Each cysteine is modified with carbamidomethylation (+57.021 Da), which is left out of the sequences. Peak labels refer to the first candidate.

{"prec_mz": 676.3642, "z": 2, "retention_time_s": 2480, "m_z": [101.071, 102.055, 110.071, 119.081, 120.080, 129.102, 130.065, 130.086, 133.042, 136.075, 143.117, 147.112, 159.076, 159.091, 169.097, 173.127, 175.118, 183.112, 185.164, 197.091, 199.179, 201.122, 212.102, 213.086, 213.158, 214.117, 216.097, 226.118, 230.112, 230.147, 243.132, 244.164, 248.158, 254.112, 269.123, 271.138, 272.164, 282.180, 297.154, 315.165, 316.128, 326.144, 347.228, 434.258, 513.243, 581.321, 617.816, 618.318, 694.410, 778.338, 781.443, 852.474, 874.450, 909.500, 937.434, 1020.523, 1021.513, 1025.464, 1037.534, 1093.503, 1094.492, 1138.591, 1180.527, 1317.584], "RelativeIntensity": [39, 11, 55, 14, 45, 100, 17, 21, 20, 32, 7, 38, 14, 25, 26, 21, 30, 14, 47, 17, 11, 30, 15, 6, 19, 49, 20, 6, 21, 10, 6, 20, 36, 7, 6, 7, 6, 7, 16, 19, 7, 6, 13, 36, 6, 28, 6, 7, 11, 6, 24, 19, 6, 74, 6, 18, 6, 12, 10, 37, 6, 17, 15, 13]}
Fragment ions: 129.10: y1-H2O, 909.50: y9, 214.12: b2, 120.08: imm F, 101.07: imm Q, 147.11: y1, 248.16: y2, 434.26: y4, 581.32: y5, 781.44: y7, 130.09: y1-NH3, 216.10: int(GAS), 852.47: y8, 315.17: b3, 1020.52: y10-NH3, 1138.59: y11, 197.09: b2-NH3, 297.15: b3-H2O, 347.23: y3, 694.41: y6, 230.15: y2-H2O, 618.32: y12-NH3²⁺, 617.82: y12-H2O²⁺
Rank 1: VNTQGASLFSVTK (99%)
Modifications: none
Chemical formula: C59H98N16O20
Calculated monoisotopic mass: 1350.7143 Da
Cleavages seen: 11 of 12
Protein's organism: Homo sapiens
Neutral mass: 1350.714 Da

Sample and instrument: The sample is from Homo sapiens. Experimental condition: material: urine; method: MStern blot, Q Exactive, 75 min gradient, DDA. Fragmentation type: HCD.